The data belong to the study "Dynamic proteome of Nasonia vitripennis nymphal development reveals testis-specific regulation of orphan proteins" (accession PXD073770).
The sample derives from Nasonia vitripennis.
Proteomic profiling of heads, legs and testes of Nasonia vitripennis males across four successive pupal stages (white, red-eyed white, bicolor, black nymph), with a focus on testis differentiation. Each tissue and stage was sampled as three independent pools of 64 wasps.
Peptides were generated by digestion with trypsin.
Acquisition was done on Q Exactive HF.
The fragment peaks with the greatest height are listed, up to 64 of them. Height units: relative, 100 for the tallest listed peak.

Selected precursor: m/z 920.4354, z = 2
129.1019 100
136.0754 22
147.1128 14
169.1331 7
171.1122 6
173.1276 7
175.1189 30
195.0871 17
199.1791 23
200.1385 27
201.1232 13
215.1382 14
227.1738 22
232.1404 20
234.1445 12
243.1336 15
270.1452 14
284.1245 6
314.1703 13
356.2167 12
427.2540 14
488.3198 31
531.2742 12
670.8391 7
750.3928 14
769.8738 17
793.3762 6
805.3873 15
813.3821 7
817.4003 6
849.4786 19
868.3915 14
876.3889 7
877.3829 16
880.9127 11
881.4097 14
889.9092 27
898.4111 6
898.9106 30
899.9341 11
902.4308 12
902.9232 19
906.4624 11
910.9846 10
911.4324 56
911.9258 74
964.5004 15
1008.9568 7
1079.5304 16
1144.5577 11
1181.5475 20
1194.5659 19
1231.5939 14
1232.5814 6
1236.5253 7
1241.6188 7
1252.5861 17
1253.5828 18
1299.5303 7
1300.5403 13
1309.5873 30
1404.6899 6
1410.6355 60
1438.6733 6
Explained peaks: 175.1189 [y1], 488.3198 [y4], 849.4786 [y7], 964.5004 [y8], 1079.5304 [y9], 1194.5659 [y10], 1309.5873 [y11], 1410.6355 [y12], 769.8738 [y13 2+], 805.3873 [y14 2+], 531.2742 [b5], 284.1245 [b3-H2O], 911.4324 [precursor-H2O 2+], 911.9258 [precursor-NH3 2+]
Suggested sequence: ETAKTDDDDFVDSLLR
Posterior probability: 99%
Modifications: none
Chemical formula: C77H122N20O32
Precursor mass error: +1.5 ppm
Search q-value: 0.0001
Species: Nasonia vitripennis
Measured neutral mass: 1838.856 Da